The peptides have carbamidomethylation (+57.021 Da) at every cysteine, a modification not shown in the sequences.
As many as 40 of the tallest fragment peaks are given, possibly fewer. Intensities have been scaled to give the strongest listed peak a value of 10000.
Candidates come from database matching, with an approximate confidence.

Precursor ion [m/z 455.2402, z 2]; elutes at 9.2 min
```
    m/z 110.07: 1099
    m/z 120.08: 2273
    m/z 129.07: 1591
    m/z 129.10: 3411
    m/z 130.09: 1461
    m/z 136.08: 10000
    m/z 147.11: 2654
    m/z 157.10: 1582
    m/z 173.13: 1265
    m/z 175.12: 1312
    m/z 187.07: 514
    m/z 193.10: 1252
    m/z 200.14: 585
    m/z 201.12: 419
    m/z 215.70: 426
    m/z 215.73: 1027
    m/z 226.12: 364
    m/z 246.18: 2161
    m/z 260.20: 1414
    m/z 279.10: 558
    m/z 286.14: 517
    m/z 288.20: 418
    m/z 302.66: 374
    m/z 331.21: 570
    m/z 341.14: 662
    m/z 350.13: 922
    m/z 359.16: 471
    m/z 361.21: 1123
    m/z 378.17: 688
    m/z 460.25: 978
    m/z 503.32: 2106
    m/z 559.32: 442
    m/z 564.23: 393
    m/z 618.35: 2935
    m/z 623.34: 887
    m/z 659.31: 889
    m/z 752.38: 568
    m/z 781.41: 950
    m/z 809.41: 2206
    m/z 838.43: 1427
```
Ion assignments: 147.11 y1 | 260.20 y2 | 503.32 y5 | 618.35 y6 | 781.41 y7 | 838.43 y8 | 129.07 b2 | 129.10 y1-H2O | 130.09 y1-NH3 | 279.10 int. YD | 359.16 int. DGSV | 136.08 immonium Y
Putative peptide: AGYDGSVLK
Match probability: 99%
PTMs: none
Monoisotopic mass: 908.4603 Da
Intensity explained: 53%
Precursor neutral mass: 908.466 Da
Looks chimeric with: VGEYVDVK/2 at m/z 454.74, with 157.10 b2 | 246.18 y2 | 286.14 b3 | 361.21 y3 | 623.34 y5 | 752.38 y6 | 809.41 y7

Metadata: Sample species: Brachypodium distachyon. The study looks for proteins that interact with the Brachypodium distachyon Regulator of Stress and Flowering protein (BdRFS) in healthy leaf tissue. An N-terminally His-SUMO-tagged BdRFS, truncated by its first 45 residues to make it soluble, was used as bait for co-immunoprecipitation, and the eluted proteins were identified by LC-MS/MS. Co-IP eluates run briefly on 12.5% SDS-PAGE, excised as single band, reduced, alkylated, in-gel trypsin digested; nanoLC on C18 PepMap 25 cm, 30 min gradient; Q Exactive HF-X top-15 DDA with HCD. Recorded for this sample: material: leaf; health: healthy; extract: co-immunoprecipitation eluate, in-gel trypsin digest. Protease for the digest: trypsin. Fragmentation technique: HCD.